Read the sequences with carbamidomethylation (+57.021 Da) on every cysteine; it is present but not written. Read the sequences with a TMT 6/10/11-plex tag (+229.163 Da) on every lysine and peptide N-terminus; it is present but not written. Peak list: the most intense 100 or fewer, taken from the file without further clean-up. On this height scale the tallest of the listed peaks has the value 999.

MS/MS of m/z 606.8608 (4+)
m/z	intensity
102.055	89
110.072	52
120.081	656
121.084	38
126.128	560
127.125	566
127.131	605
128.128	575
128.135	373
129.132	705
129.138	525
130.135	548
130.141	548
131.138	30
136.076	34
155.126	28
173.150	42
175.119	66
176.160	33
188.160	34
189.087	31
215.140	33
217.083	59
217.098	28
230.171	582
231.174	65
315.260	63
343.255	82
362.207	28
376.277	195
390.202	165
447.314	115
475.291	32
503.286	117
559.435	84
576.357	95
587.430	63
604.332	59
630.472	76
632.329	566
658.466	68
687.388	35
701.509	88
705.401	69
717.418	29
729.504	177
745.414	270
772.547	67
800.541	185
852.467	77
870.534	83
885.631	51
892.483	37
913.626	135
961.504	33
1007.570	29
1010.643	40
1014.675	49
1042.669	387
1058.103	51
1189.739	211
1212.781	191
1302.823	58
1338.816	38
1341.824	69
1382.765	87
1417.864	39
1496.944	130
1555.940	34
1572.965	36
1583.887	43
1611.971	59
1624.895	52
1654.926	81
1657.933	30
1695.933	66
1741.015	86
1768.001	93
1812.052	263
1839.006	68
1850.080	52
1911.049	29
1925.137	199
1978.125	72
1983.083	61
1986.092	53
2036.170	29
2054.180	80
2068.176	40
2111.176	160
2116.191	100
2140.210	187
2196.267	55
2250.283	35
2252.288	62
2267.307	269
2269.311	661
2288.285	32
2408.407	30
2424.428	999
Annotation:
y1 376.28
y2 447.31
y3 576.36
y4 705.40
y5 852.47
y9 1382.77
y11 1624.90
y12 1695.93
b1 587.43
b2 658.47
b3 729.50
b4 800.54
b5 913.63
b6 1042.67
b7 1189.74
b8 1302.82
b10 1572.97
b13 1978.13
y4-H2O 687.39
b10-NH3 1555.94
a1 559.44
a2 630.47
a3 701.51
a4 772.55
a5 885.63
a6 1014.68
parent 2424.43
int(LEF) 390.20
int(LEFL) 503.29
Imm-E 102.06
Imm-F 120.08
cleaved tag 230.17
tag reporter 126.13
tag reporter 127.13
tag reporter 127.13
tag reporter 128.13
tag reporter 128.14
tag reporter 129.13
tag reporter 129.14
tag reporter 130.14
tag reporter 130.14
tag reporter 131.14
Imm-F isotope 121.08
cleaved tag isotope 231.17
Shortlist:
#1 KAAALEFLNRFEEAK - 99%
PTMs: only the fixed ones | Precursor error: -0.2 ppm | Intensity explained: 67% | Bond coverage: 13 of 14 | Source protein: Stress-induced-phosphoprotein 1 (STIP1, P31948) | Protein positions: 78-92 | Protein's organism: Homo sapiens | Residues the ladder does not order: N9-R10

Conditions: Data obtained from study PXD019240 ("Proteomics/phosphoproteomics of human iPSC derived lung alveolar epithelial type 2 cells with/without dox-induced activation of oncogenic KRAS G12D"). Sampled organism(s): Homo sapiens. Experimental condition: strain: iPSC line with NKX2-1 GFP and SFTPC tdTomato reporters; material: iPSC-derived alveolar epithelial type 2 cells; genotype: doxycycline-inducible KRAS G12D in AAVS1; extract: whole proteome; tmt mix: doxycycline vs vehicle. Cleaved with trypsin. Recorded on Q Exactive HF-X. Charge deconvolution was applied to those fragments whose charge was readable.